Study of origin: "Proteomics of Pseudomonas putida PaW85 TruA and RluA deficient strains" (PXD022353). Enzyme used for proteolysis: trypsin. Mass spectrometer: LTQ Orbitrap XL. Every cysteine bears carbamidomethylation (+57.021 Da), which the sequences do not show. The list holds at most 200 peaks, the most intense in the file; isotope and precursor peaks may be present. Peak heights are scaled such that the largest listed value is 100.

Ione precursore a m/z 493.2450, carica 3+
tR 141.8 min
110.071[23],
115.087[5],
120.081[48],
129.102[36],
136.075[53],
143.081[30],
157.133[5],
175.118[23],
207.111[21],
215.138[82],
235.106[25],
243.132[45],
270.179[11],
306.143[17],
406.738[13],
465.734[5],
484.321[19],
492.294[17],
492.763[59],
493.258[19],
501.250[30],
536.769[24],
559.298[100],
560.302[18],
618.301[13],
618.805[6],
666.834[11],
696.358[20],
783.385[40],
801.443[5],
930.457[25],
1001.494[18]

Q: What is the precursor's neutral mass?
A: Mass (neutral) 1476.713 Da, computed as (m/z − 1.00728) × 3.

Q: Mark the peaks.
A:
y1 +R: 175.118
y4 +PWT: 559.298
y5 +H: 696.358
y6 +S: 783.385
y7 +F: 930.457
y7^2: 465.734
y8 +A: 1001.494
y8^2: 501.250
y9^2 +A: 536.769
y10^2 +Y: 618.301
b2 +IE: 243.132
a2: 215.138
int. AA-CO: 115.087
int. AA: 143.081
int. YA-CO: 207.111
int. YA: 235.106
int. YAA: 306.143
Imm-H: 110.071
Imm-F: 120.081
Imm-Y: 136.075
y4 isotope: 560.302
y10^2 isotope: 618.805

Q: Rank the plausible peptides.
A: {"IEYAAFSHPWTR": "firm"}

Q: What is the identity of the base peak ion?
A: For m/z 559.298, the assignment is y4: the last 4 residues (PWTR), charge 1+.

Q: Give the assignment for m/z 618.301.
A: What appears at m/z 618.301 is y10^2, namely the last 10 residues (YAAFSHPWTR), charge 2+.

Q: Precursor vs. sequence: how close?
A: Against the calculated m/z of 493.2456, the error is -1.2 ppm.

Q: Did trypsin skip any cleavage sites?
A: The peptide contains none.